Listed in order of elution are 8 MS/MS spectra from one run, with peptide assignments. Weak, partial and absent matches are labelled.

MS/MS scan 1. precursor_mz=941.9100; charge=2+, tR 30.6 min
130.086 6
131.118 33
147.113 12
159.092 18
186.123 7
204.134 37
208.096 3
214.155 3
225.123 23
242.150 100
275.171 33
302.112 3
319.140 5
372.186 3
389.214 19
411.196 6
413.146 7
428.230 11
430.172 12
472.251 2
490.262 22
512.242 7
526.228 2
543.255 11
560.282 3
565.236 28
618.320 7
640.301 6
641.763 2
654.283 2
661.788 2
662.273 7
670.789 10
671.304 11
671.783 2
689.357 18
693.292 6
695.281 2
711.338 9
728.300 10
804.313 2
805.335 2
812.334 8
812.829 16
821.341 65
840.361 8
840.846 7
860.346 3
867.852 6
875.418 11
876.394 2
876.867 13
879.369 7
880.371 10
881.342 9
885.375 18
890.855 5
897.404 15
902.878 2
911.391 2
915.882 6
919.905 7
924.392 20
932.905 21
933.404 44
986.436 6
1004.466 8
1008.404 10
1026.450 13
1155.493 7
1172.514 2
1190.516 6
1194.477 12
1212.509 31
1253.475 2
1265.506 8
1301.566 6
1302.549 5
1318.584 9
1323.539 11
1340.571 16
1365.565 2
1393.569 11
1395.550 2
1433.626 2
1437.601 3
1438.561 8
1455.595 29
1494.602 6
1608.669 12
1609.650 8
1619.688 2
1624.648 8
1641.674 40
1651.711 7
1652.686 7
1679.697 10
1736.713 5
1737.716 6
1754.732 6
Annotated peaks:
147.113 y1 +K
204.134 y2 +G
275.171 y3 +A
389.214 y4 +N
490.262 y5 +T
618.320 y6 +Q
689.357 y7 +A
875.418 y9 +GE
1004.466 y10 +E
1155.493 y11 +E(+21.98)
1212.509 y12 +G
1340.571 y13 +Q
670.789 y13++
1455.595 y14 +D
728.300 y14++
1641.674 y15 +W
821.341 y15++
885.375 y16++ +Q
242.150 b2 +LQ
428.230 b3 +W
543.255 b4 +D
879.369 b7 +QGE(+21.98)
1008.404 b8 +E
1194.477 b10 +GE
1265.506 b11 +A
1393.569 b12 +Q
1494.602 b13 +T
1608.669 b14 +N
1679.697 b15 +A
1736.713 b16 +G
130.086 y1-NH3
186.123 y2-H2O
372.186 y4-NH3
472.251 y5-H2O
1323.539 y13-NH3
661.788 y13-H2O++
662.273 y13-NH3++
1438.561 y14-NH3
1624.648 y15-NH3
812.334 y15-H2O++
812.829 y15-NH3++
876.867 y16-NH3++
225.123 b2-NH3
526.228 b4-NH3
654.283 b5-NH3
214.155 a2
1365.565 a12
932.905 parent-H2O++
933.404 parent-NH3++
302.112 internal WD
430.172 internal QWD
159.092 immonium W
1737.716 b16 M+1
Sequence: LQWDQGEEGEAQTNAGK with a sodium ion in place of a proton (+21.982 Da) (unlocalised)
Estimated probability: 0.90
From protein: Outer membrane porin (Pden_2763, A1B5Q3)

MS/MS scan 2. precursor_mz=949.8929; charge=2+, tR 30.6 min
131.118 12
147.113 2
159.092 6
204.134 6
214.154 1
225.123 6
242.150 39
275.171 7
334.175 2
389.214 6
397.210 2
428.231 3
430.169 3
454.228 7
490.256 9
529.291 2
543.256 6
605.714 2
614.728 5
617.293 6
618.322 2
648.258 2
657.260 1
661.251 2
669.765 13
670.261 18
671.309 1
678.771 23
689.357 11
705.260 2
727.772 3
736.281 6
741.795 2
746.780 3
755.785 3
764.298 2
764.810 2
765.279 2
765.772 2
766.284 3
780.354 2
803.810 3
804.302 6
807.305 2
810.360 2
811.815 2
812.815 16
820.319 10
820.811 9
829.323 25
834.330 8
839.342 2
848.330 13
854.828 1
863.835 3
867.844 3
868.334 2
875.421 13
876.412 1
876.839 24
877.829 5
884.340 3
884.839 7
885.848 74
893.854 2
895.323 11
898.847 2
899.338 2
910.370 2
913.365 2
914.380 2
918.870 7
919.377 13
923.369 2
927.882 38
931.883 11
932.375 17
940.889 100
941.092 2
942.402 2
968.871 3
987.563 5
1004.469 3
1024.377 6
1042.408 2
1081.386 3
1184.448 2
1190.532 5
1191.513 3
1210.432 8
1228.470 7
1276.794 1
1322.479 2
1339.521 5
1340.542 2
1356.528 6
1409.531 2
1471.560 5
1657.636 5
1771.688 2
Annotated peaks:
147.113 y1 +K
204.134 y2 +G
275.171 y3 +A
389.214 y4 +N
490.256 y5 +T
618.322 y6 +Q
689.357 y7 +A
875.421 y9 +GE
1004.469 y10 +E
1228.470 y12 +GE(+37.95)
1356.528 y13 +Q
678.771 y13++
1471.560 y14 +D
736.281 y14++
1657.636 y15 +W
829.323 y15++
242.150 b2 +LQ
428.231 b3 +W
543.256 b4 +D
671.309 b5 +Q
895.323 b7 +GE(+37.95)
1024.377 b8 +E
1081.386 b9 +G
1210.432 b10 +E
1409.531 b12 +AQ
1339.521 y13-NH3
669.765 y13-H2O++
670.261 y13-NH3++
727.772 y14-NH3++
820.319 y15-H2O++
820.811 y15-NH3++
884.340 y16-H2O++
884.839 y16-NH3++
225.123 b2-NH3
214.154 a2
940.889 parent-H2O++
430.169 internal QWD
159.092 immonium W
Sequence: LQWDQGEEGEAQTNAGK and a calcium ion in place of two protons (+37.947 Da), position not fixed by the fragments
Estimated probability: 0.90
From protein: Outer membrane porin (Pden_2763, A1B5Q3)

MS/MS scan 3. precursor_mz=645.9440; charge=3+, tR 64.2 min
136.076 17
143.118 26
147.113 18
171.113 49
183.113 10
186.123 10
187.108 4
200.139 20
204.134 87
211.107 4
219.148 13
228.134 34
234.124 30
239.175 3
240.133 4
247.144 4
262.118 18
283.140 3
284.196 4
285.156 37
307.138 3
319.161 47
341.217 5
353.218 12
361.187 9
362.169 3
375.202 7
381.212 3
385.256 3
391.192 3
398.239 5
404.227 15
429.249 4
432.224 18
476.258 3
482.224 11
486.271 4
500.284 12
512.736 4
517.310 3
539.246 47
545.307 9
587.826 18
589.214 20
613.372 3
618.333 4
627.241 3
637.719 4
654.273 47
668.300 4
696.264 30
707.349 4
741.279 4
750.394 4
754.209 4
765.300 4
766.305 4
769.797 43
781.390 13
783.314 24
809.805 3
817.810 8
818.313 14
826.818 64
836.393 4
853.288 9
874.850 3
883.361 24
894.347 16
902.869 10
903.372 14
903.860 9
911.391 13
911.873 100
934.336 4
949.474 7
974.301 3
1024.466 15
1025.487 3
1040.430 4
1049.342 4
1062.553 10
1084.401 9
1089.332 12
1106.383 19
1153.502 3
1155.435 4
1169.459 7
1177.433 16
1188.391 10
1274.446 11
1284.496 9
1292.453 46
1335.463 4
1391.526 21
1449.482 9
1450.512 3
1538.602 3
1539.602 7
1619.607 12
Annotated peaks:
147.113 y1 +K
204.134 y2 +G
319.161 y3 +D
482.224 y4 +Y
539.246 y5 +G
654.273 y6 +D
783.314 y7 +E
1084.401 y10 +GDE
1155.435 y11 +A
1292.453 y12 +D(+21.98)
1391.526 y13 +V
696.264 y13++
1538.602 y14 +F
769.797 y14++
826.818 y15++ +N
883.361 y16++ +L
911.873 y17++ +G
171.113 b2 +IG
284.196 b3 +L
398.239 b4 +N
545.307 b5 +F
781.390 b7 +VD(+21.98)
1024.466 b10 +AGD
186.123 y2-H2O
187.108 y2-NH3
765.300 y7-H2O
894.347 y8-H2O
1274.446 y12-H2O
637.719 y12-H2O++
817.810 y15-H2O++
818.313 y15-NH3++
874.850 y16-NH3++
902.869 y17-H2O++
381.212 b4-NH3
143.118 a2
517.310 a5
200.139 internal LN-CO
219.148 internal FV-CO
228.134 internal LN
234.124 internal NF-CO
247.144 internal FV
262.118 internal NF
285.156 internal GLN
361.187 internal NFV
375.202 internal LNF
432.224 internal GLNF
136.076 immonium Y
903.372 y17-H2O++ M+1
Sequence: IGLNFVDAGDEEDGYDGK with a sodium ion in place of a proton (+21.982 Da); the site is not settled
Estimated probability: 0.90
From protein: Outer membrane porin (Pden_2763, A1B5Q3)

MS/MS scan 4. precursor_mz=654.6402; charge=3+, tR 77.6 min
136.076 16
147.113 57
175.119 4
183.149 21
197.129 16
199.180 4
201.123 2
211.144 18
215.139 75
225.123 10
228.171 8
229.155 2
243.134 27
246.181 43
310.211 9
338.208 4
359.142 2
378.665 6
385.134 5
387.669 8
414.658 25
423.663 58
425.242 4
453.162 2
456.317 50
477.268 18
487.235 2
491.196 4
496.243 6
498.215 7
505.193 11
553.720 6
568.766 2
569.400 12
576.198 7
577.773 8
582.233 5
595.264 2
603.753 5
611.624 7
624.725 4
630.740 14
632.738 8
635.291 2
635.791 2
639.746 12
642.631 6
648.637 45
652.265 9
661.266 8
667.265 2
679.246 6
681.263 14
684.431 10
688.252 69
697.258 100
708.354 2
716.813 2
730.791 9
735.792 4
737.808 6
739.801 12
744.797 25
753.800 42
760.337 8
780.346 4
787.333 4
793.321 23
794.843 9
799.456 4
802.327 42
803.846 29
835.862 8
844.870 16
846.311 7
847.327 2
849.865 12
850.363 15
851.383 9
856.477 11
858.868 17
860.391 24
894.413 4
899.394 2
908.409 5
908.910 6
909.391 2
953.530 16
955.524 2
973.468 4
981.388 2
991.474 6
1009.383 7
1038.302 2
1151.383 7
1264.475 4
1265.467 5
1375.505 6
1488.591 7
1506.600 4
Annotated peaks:
147.113 y1 +K
246.181 y2 +V
456.317 y4 +PI
569.400 y5 +I
684.431 y6 +D
799.456 y7 +D
856.477 y8 +G
953.530 y9 +P
477.268 y9++
635.291 y11++ +D(+37.95)Y
716.813 y12++ +Y
760.337 y13++ +S
803.846 y14++ +S
860.391 y15++ +L
611.624 y16+++ +L
243.134 b2 +EL
846.311 b7
1009.383 b8 +Y
1506.600 b13
228.171 y2-H2O
229.155 y2-NH3
794.843 y14-H2O++
851.383 y15-H2O++
225.123 b2-H2O
338.208 b3-H2O
425.242 b4-H2O
1375.505 b12-H2O
1488.591 b13-H2O
215.139 a2
981.388 a8
648.637 parent-H2O+++
310.211 internal PIV
385.134 internal PGDD
136.076 immonium Y
635.791 y11++ M+1
Sequence: ELLSSYDYPGDDIPIVK + a calcium ion in place of two protons (+37.947 Da) (site open)
Estimated probability: 0.90
From protein: Elongation factor Tu (tuf1, A1B002)

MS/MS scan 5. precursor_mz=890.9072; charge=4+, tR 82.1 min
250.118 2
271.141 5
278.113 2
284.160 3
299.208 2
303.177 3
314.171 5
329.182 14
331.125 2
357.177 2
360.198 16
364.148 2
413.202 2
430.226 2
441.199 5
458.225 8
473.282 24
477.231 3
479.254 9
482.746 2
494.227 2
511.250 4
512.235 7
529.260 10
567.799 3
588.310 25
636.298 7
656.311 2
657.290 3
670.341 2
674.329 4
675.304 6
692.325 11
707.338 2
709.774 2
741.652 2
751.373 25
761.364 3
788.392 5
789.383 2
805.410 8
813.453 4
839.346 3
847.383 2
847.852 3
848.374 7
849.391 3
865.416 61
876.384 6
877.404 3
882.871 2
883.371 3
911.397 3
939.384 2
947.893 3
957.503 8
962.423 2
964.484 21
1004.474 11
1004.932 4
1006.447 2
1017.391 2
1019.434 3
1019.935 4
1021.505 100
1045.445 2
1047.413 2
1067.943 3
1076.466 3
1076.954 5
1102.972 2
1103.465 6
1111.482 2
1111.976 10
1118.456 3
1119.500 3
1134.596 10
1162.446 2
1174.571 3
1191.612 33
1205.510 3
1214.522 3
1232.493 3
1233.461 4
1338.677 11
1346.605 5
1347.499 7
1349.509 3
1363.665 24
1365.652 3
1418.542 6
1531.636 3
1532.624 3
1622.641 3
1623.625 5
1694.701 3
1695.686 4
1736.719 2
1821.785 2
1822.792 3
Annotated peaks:
303.177 y3 +GAR
360.198 y4 +G
473.282 y5 +L
588.310 y6 +D
751.373 y7 +Y
865.416 y8 +N
964.484 y9 +V
482.746 y9++
1021.505 y10 +G
1134.596 y11 +I
567.799 y11++
1191.612 y12 +G
1338.677 y13 +F
329.182 b3 +TNL
458.225 b4 +E
529.260 b5 +A
692.325 b6 +Y
805.410 b7 +I
1821.785 b16
911.397 b16++
1019.434 b18++ +TD
1076.466 b19++ +N
1111.976 b20++ +A
1004.474 y10-NH3
441.199 b4-NH3
512.235 b5-NH3
675.304 b6-NH3
1067.943 b19-NH3++
1102.972 b20-H2O++
1103.465 b20-NH3++
1205.510 b22-NH3++
430.226 a4
250.118 internal NY-CO
271.141 internal GVN
278.113 internal NY
314.171 internal LEA
331.125 internal SNE
357.177 internal NLE
364.148 internal EAY
477.231 internal LEAY
1019.935 b18++ M+1
1822.792 b16 M+1
Sequence: TNLEAYIAN(+0.98)NDRDSNETDNAFGIGVNYDLGGAR
Estimated probability: 0.30
Also possible: TNLEAYIANNDRDSN(+0.98)ETDNAFGIGVNYDLGGAR, 0.30; TNLEAYIANN(+0.98)DRDSNETDNAFGIGVNYDLGGAR, 0.30; TNLEAYIANNDR(+0.98)DSNETDNAFGIGVNYDLGGAR, 0.05
From protein: Outer membrane porin (Pden_2763, A1B5Q3)

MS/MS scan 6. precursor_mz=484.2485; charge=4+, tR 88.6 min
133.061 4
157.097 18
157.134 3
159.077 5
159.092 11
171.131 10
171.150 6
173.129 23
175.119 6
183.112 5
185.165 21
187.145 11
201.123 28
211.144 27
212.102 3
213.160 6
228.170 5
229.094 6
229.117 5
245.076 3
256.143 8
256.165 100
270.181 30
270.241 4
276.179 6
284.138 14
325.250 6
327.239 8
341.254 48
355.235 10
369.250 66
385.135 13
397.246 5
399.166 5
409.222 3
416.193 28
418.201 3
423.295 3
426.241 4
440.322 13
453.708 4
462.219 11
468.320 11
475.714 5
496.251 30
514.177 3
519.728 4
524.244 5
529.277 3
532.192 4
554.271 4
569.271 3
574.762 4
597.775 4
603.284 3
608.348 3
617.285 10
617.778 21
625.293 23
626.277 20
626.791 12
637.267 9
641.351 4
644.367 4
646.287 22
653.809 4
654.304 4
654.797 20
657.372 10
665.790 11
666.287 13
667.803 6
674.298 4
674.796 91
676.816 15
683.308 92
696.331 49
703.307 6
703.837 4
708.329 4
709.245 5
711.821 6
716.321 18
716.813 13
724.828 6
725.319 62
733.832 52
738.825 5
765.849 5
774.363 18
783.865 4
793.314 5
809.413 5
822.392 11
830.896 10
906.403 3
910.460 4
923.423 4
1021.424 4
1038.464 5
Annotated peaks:
133.061 y1 +N
416.193 y3 +PW
529.277 y4 +L
657.372 y5 +K
923.423 y7 +LD(+37.95)
462.219 y7++
1038.464 y8 +D
519.728 y8++
569.271 y9++ +V
654.797 y11++ +GN
683.308 y12++ +G
733.832 y13++ +T
157.097 b2 +VG
256.165 b3 +V
369.250 b4 +I
468.320 b5 +V
399.166 y3-NH3
793.314 y6-NH3
906.403 y7-NH3
453.708 y7-NH3++
1021.424 y8-NH3
617.285 y10-H2O++
617.778 y10-NH3++
646.287 y11-NH3++
674.298 y12-H2O++
674.796 y12-NH3++
724.828 y13-H2O++
725.319 y13-NH3++
774.363 y14-H2O++
830.896 y15-H2O++
228.170 a3
341.254 a4
440.322 a5
159.077 internal TG
173.129 internal VT-CO
183.112 internal VT-H2O
185.165 internal VI-CO
201.123 internal VT
211.144 internal LP
213.160 internal VI
229.094 internal GGN
229.117 internal DL
256.143 internal PW-CO
270.181 internal GVI
284.138 internal PW
159.092 immonium W
Sequence: VGVIVTGGNVDLDKLPWN with a calcium ion in place of two protons (+37.947 Da) (unlocalised)
Estimated probability: 0.90
From protein: beta-hydroxyaspartate dehydratase (bhcB, A1B8Z2)

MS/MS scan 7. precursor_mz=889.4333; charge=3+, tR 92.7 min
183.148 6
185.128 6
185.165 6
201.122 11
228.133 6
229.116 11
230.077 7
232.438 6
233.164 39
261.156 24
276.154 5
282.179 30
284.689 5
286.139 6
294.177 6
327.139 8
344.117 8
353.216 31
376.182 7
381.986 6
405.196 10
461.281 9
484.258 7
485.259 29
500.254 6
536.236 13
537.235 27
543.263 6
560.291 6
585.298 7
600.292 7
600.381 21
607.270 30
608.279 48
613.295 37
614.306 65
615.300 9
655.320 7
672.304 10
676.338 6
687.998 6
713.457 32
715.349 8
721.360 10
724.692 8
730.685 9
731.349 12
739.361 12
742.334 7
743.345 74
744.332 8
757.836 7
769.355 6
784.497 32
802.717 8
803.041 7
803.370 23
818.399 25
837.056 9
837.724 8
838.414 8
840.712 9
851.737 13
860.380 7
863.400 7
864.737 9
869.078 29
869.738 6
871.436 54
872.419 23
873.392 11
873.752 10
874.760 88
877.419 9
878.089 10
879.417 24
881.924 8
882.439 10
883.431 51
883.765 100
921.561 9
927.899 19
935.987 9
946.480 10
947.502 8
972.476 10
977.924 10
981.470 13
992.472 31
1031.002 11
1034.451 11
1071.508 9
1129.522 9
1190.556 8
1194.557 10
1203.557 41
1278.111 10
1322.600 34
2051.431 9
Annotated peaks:
600.381 y6
713.457 y7 +I
784.497 y8 +A
921.561 y9 +H
461.281 y9++
838.414 y16++
881.924 y17++ +S
981.470 y19++ +AQ
1031.002 y20++ +V
1203.557 y23++ +TDE
851.737 y24+++ +F
261.156 b2 +IF
972.476 y19-H2O++
1194.557 y23-H2O++
233.164 a2
883.431 parent-H2O+++
883.765 parent-NH3+++
Sequence: IFTDEVAQSVSIGECQHAIAAGLIR with a calcium ion in place of two protons (+37.947 Da); the site is not settled
Estimated probability: 0.40
Also possible: something unlisted, 0.60

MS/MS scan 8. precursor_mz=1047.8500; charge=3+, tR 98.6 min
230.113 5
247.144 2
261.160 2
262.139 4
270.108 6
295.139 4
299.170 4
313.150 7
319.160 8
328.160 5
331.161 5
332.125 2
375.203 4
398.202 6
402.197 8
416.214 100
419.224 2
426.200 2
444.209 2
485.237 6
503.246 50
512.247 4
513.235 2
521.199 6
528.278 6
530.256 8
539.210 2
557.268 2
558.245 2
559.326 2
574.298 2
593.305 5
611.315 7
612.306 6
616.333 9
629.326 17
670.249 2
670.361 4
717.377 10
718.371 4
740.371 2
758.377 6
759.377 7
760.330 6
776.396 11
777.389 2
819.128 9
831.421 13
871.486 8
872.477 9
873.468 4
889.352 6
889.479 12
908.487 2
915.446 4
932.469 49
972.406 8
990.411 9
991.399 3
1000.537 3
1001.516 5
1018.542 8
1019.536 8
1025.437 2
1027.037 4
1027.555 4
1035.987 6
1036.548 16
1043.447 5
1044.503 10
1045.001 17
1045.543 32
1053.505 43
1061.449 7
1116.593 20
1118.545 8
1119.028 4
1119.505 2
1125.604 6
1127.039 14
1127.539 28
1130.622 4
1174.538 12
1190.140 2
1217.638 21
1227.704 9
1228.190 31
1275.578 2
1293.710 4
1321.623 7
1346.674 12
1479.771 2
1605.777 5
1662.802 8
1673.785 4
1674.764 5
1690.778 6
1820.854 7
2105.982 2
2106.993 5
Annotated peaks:
262.139 y2 +DK
319.160 y3 +G
416.214 y4 +P
503.246 y5 +S
616.333 y6 +L
717.377 y7 +T
831.421 y8 +N
932.469 y9 +T
1045.543 y10 +I
1116.593 y11 +A
1217.638 y12 +T
1346.674 y13 +E
1605.777 y15 +GW(+15.99)
1662.802 y16 +G
1820.854 y18 +GT
2105.982 y21 +PST
1053.505 y21++
1127.039 y22++ +F
331.161 b3 +TTQ
402.197 b4 +A
530.256 b5 +Q
629.326 b6 +V
776.396 b7 +F
889.479 b8 +L
1036.548 b9 +F
398.202 y4-H2O
485.237 y5-H2O
915.446 y9-NH3
1027.555 y10-H2O
1044.503 y21-H2O++
1045.001 y21-NH3++
313.150 b3-H2O
512.247 b5-H2O
513.235 b5-NH3
611.315 b6-H2O
612.306 b6-NH3
758.377 b7-H2O
759.377 b7-NH3
1018.542 b9-H2O
230.113 internal TQ
247.144 internal VF
261.160 internal FL
270.108 internal PGD
299.170 internal AQV
328.160 internal QAQ
332.125 internal W(+15.99)E
375.203 internal QVF
444.209 internal PSTGT
1127.539 y22++ M+1
2106.993 y21 M+1
Sequence: TTQAQVFLFPSTGTGGW(+15.99)ETAITNTLSPGDK
Estimated probability: 0.75
Also possible: something unlisted, 0.25

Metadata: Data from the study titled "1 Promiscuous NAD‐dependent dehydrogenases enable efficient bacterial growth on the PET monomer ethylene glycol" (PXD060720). The analysed material came from Paracoccus denitrificans SD1. Cell pellets lysed in detergent with heat and sonication, reduced (TCEP), alkylated (iodoacetamide), SP3 cleanup and tryptic digest, C18 desalting; nanoLC C18 reversed-phase, Orbitrap, data-independent acquisition. Protease used: trypsin. Fragmentation: HCD; instrument: Orbitrap Exploris 480.